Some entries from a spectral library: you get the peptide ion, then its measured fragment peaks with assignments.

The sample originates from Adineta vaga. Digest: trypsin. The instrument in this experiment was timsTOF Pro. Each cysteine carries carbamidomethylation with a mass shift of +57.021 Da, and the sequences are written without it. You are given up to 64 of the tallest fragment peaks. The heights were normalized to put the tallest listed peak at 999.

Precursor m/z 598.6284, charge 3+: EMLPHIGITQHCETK
261.093 80 b2
261.100 48
351.201 47
395.219 52
416.643 55
436.554 75
437.649 51
446.662 50
453.165 53
469.241 52
488.111 50
498.340 182
512.693 53
514.156 79
518.263 83
518.308 74 internal PHIGI
523.260 147
526.759 53
533.200 83
537.230 104 y4
537.763 83
557.637 65
561.225 54
567.287 53
572.242 51
574.282 55
577.764 57
585.783 64
587.620 72
590.190 121
590.325 80
608.288 118 b5
612.386 83
633.339 70
637.841 50
646.600 78
662.330 197 y11++
662.829 247 y11++ iso1
674.301 68 y5
675.293 52
709.437 151
718.326 75
729.406 78
760.386 163 b7-H2O
765.831 59
767.397 66 y13++
803.346 77
834.401 59
873.464 60 b8-H2O
900.419 54
903.403 84 y7
921.468 103
933.470 65
1048.490 68
1073.509 137 y9
1177.534 115
1186.586 89 y10
1195.552 218
1306.644 154 y11-NH3
1420.701 999 y12
1534.787 196
1775.862 410
1792.860 172
2987.736 186
Assignment confidence: almost certain, 99%

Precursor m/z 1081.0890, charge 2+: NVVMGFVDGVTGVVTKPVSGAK
313.191 57 b3
362.209 11
444.219 13
501.248 22 b5
558.327 87 y6
620.321 28 a6
631.299 20
648.318 46 b6
649.300 12
686.421 22 y7
719.388 10 a7
747.385 48 b7
787.466 23 y8
862.413 26 b8
886.534 26 y9
1018.508 33 b10
1042.625 38 y11
1143.668 36 y12
1299.769 25 y14
1414.790 38 y15
1513.856 15 y16
1717.947 22 y18
1848.996 66 y19
1948.059 75 y20
2144.151 61
2160.282 17
2161.168 999 p
5000.000 87
Assignment confidence: almost certain, 99%